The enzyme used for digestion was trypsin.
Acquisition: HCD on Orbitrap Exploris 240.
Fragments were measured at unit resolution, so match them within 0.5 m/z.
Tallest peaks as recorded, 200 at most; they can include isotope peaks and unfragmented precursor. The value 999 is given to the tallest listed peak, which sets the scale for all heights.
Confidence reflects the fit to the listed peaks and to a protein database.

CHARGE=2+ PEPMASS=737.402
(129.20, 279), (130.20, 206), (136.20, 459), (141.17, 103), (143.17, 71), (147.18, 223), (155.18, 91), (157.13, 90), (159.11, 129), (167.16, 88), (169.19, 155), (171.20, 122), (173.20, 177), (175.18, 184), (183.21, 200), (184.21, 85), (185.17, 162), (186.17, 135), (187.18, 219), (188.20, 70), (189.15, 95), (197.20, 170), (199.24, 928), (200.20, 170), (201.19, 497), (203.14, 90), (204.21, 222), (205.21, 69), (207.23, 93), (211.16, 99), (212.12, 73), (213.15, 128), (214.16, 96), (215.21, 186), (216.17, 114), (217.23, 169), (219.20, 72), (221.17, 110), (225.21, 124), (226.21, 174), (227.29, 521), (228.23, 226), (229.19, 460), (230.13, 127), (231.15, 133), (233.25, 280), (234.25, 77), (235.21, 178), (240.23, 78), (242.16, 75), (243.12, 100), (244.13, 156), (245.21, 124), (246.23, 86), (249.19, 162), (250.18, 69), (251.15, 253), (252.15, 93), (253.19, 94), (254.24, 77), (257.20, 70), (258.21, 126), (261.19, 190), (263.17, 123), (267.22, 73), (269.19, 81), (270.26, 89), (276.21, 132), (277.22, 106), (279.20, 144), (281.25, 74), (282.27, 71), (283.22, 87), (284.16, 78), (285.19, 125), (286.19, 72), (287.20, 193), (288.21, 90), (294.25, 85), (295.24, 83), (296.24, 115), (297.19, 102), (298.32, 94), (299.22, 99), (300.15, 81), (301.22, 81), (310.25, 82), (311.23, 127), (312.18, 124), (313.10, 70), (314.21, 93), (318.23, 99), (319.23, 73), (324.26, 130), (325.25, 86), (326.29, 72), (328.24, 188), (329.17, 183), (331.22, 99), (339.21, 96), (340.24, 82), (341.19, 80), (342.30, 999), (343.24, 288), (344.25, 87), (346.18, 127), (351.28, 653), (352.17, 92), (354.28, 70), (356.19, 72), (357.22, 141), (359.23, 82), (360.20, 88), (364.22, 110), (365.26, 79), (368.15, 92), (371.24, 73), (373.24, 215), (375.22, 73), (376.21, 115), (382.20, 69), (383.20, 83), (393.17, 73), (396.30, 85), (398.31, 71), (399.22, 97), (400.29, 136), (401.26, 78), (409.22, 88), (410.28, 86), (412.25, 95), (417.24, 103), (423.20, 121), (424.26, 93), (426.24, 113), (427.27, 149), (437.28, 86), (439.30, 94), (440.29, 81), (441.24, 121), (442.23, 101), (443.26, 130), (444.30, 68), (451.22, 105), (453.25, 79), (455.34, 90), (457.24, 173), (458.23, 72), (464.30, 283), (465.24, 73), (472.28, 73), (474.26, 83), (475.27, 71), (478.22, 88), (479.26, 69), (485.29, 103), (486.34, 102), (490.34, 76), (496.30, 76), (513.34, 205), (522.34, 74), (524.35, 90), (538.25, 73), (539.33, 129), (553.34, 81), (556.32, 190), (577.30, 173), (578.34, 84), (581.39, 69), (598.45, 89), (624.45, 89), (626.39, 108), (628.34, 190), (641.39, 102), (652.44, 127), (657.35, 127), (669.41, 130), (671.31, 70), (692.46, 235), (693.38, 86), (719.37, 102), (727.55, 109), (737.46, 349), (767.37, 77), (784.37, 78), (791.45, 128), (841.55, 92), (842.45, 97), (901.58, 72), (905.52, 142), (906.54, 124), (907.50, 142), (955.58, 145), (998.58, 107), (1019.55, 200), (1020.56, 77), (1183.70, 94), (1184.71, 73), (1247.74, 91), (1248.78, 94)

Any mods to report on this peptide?
Reportable modification: yes; oxidation on M11.

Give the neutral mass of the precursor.
M = (m/z − 1.00728) × 2 = 1472.789 Da.

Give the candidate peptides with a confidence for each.
ILDINNVDLIM[Oxidation]GK [high]

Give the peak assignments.
147.18 (y1), 204.21 (y2), 351.28 (y3), 464.30 (y4), 692.46 (y6), 791.45 (y7), 905.52 (y8), 1019.55 (y9), 1247.74 (y11), 227.29 (b2), 342.30 (b3), 455.34 (b4), 129.20 (y1-H2O), 187.18 (y2-NH3), 324.26 (b3-H2O), 199.24 (a2), 314.21 (a3), 352.17 (y3 13C), 465.24 (y4 13C), 693.38 (y6 13C), 1020.56 (y9 13C)

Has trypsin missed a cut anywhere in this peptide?
None were missed.

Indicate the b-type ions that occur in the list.
b2, b3 and b4.

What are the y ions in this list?
y1, y2, y3, y4, y6, y7, y8, y9 and y11.